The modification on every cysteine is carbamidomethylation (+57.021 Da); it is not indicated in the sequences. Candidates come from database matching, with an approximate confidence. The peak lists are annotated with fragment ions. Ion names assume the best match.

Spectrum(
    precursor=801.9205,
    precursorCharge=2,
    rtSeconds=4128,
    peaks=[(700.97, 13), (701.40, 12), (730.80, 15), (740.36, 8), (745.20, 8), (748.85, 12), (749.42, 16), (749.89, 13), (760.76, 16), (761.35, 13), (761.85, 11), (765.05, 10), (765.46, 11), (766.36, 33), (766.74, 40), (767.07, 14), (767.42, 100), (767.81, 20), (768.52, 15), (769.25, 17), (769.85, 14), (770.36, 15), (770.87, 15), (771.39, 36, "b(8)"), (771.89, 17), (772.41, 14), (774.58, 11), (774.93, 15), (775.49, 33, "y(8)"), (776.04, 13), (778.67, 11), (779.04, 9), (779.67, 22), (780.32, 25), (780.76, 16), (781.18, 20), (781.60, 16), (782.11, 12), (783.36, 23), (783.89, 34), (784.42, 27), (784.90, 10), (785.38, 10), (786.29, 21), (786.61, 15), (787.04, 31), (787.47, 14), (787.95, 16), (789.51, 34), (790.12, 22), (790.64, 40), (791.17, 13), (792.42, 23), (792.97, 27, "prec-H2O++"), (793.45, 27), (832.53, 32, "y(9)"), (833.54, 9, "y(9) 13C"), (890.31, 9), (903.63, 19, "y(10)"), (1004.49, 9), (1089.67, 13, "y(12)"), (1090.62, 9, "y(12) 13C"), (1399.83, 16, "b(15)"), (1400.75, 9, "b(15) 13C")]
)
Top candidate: ITDALDAAGNTTAAIGK
Probability correct: 60%
Alternative assignments: n/a

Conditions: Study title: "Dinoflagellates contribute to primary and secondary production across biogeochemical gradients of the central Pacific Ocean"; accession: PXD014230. Conditions of this sample: organism: marine plankton community; material: particulate biomass on filter; setting: 500 m depth; station: 5. Digestion: trypsin. Which instrument? Orbitrap Fusion. Fragment tolerance: 0.5 m/z.